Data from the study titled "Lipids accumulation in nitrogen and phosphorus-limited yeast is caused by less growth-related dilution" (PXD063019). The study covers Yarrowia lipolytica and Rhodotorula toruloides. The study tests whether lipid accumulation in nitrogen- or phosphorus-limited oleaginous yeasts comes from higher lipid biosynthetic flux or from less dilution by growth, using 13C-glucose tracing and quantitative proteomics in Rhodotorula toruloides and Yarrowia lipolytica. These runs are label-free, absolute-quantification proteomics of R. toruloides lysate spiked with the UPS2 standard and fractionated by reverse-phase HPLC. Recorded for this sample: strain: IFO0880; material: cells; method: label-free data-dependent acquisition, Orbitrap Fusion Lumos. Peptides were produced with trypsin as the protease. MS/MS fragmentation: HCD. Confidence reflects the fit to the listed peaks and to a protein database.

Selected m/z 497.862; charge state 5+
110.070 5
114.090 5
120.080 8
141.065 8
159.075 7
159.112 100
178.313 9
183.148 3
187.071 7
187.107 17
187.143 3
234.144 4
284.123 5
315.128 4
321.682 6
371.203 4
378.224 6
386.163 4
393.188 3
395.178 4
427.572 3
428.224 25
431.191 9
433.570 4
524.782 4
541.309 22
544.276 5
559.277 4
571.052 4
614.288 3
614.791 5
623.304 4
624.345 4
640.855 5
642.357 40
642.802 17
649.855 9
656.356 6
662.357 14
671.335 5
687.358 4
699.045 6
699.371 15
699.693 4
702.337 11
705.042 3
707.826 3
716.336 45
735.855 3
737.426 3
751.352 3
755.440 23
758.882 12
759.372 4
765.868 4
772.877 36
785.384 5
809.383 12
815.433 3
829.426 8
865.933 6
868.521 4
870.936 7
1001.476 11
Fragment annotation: 234.14 y2 +SK; 371.20 y3 +H; 428.22 y4 +G; 541.31 y5 +I; 642.36 y6 +T; 321.68 y6^2+; 755.44 y7 +L; 378.22 y7^2+; 868.52 y8 +I; 649.86 y12^2+; 433.57 y12^3+; 662.36 y18^3+; 705.04 y19^3+ +Q; 187.11 b2 +SV; 671.34 b13^2+; 735.86 b14^2+ +E; 809.38 b15^2+ +F; 865.93 b16^2+ +I; 624.35 y6-H2O; 737.43 y7-H2O; 640.86 y12-H2O^2+; 159.11 a2; 159.08 internal-GE-CO; 187.07 internal-GE; 284.12 internal-PGE; 315.13 internal-GEQ; 386.16 internal-GEQA; 431.19 internal-PGEF; 544.28 internal-PGEFI; 110.07 imm(H); 120.08 imm(F)
Possible sequences:
  SVGEQALDHIHPGEFILTIGHSK: 0.50
  SVGEQALDHIHPGEFILTLGHSK: 0.50
The I/L forms fit the peaks equally well.